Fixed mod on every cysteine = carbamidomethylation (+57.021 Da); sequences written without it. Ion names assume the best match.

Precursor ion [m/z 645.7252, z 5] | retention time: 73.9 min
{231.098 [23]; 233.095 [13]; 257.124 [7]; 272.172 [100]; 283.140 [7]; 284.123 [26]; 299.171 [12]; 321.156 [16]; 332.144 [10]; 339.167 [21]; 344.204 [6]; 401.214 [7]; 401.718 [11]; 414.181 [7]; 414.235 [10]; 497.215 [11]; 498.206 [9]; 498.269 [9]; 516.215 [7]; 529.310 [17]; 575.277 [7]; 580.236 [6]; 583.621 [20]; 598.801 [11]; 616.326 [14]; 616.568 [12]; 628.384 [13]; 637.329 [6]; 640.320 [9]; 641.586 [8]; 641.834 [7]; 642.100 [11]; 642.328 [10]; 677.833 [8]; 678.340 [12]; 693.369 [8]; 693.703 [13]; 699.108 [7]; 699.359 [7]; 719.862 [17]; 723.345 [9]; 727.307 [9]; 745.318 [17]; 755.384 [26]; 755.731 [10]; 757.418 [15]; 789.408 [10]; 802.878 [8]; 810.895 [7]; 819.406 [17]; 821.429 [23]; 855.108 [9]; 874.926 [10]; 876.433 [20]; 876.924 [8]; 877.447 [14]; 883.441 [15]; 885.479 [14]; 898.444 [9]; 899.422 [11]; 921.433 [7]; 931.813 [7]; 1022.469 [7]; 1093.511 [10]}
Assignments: 272.172 = y2 +PR; 401.214 = y3 +E; 529.310 = y4 +K; 628.384 = y5 +V; 757.418 = y6 +E; 885.479 = y7 +Q; 693.369 = y17^3+; 755.384 = y18^3+ +W; 821.429 = y20^3+ +PT; 855.108 = y21^3+ +T; 931.813 = y23^3+ +TE; 899.422 = b23^3+; 283.140 = b3-18; 284.123 = b3-17; 414.181 = b4-18; 516.215 = b5-17; 745.318 = b7-18; 642.328 = p-17^5+; 332.144 = internal TET; 693.703 = y17^3+ isotope
Proposed peptide: QATMTETPTWHRPLQCSSVKQEVKEPR
Confidence: probable, 90%
Other possibilities: none in contention
Mods: only the fixed ones
Mass error: +0.9 ppm
Matched intensity: 42%
Bonds covered: 11 of 26
Protein's organism: Leishmania tarentolae
Precursor neutral mass: 3223.590 Da

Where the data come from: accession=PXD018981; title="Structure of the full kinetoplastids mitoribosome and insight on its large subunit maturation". Organisms in this study: Leishmania tarentolae and Trypanosoma cruzi cruzi. Digestion of the proteins employed trypsin. The instrument in this experiment was Q Exactive; ions were fragmented by HCD.